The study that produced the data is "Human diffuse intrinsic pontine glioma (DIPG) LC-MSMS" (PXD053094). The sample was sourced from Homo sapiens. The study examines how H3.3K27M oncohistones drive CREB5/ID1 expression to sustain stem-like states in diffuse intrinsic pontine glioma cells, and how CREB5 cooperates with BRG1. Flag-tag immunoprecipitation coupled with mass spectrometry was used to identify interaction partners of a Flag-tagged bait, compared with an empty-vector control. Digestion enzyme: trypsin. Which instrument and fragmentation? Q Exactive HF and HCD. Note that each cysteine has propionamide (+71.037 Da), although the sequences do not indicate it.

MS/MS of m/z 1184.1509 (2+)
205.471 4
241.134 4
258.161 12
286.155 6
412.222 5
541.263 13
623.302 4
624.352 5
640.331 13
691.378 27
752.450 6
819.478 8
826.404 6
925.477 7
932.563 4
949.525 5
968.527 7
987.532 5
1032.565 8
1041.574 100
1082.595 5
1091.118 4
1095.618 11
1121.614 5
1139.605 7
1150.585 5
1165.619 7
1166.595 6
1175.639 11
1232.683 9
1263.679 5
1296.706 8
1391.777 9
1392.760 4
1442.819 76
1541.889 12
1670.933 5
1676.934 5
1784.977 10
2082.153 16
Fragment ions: 691.378 y6 | 819.478 y7 | 932.563 y8 | 1095.618 y9 | 1232.683 y10 | 1442.819 y12 | 1541.889 y13 | 1670.933 y14 | 1784.977 y15 | 949.525 y16 2+ | 2082.153 y18 | 1041.574 y18 2+ | 1091.118 y19 2+ | 286.155 b2 | 826.404 b7 | 925.477 b8 | 1676.934 b14 | 1032.565 y18-H2O 2+ | 1082.595 y19-NH3 2+ | 258.161 a2 | 1175.639 precursor-NH3 2+ | 412.222 int(PSLN) | 541.263 int(PSLNE) | 624.352 int(PLHYL) | 640.331 int(PSLNEV) | 752.450 int(PLHYLK)
Call: WVPSLNEVPLHYLKPNSFVK - near certain
Modified residues: none | Molecular formula: C114H171N27O28 | Mass error: +3.6 ppm | Explained intensity: 83% | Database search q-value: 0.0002 | Protein match: Mini-chromosome maintenance complex-binding protein (MCMBP, Q9BTE3) | Organism: Homo sapiens | Precursor neutral mass: 2366.287 Da